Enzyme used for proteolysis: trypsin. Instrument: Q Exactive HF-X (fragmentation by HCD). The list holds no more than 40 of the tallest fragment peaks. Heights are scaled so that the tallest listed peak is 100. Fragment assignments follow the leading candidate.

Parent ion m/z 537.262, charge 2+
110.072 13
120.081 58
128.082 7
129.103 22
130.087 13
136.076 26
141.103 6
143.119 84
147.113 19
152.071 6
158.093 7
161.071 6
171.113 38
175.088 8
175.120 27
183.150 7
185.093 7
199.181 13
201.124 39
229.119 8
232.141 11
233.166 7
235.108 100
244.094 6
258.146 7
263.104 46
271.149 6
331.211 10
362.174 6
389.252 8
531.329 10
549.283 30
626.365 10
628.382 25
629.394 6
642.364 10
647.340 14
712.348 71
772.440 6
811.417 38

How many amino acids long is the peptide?
It has 8 residues.

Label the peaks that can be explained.
175.120 = y1 +R | 389.252 = y3 +LT | 549.283 = y4 +C[Carbamidomethyl] | 712.348 = y5 +Y | 811.417 = y6 +V | 263.104 = b2 +DF | 362.174 = b3 +V | 158.093 = y1-NH3 | 235.108 = a2 | 120.081 = imm(F) | 136.076 = imm(Y)

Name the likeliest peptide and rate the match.
DFVYC[Carbamidomethyl]LTR
ID confidence: 0.99

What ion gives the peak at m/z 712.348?
m/z: 712.348 | Ion: y5 | Description: the last 5 residues (YCLTR), charge 1+

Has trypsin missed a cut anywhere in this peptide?
No missed sites.

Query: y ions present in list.
y1, y3, y4, y5 and y6.